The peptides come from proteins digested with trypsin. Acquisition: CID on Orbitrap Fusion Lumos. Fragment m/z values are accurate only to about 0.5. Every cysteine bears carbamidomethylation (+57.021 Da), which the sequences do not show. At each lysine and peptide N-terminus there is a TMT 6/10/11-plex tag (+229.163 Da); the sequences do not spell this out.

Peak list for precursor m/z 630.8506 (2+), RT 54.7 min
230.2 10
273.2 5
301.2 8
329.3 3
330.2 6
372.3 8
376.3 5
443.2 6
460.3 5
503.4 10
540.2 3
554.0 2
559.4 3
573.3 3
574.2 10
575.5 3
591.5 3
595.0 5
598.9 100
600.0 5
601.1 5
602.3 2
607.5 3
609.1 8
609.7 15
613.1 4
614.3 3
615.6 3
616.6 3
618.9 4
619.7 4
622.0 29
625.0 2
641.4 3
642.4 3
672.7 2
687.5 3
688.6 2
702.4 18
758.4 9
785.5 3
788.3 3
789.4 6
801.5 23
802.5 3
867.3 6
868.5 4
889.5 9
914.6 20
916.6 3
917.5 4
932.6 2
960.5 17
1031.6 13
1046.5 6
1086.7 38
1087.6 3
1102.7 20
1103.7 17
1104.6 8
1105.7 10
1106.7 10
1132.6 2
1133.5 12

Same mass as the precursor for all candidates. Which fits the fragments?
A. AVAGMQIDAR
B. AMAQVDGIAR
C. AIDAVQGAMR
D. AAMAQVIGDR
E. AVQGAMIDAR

The answer is D, AAMAQVIGDR.

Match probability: 99%
Labelled peaks: 301.2 b1 | 330.2 y3-17 | 372.3 b2 | 443.2 y4-17 | 460.3 y4 | 503.4 b3 | 559.4 y5 | 574.2 b4 | 622.0 prec-18^2 | 687.5 y6 | 702.4 b5 | 758.4 y7 | 801.5 b6 | 802.5 b6 iso1 | 889.5 y8 | 914.6 b7 | 960.5 y9 | 1086.7 b9 | 1087.6 b9 iso1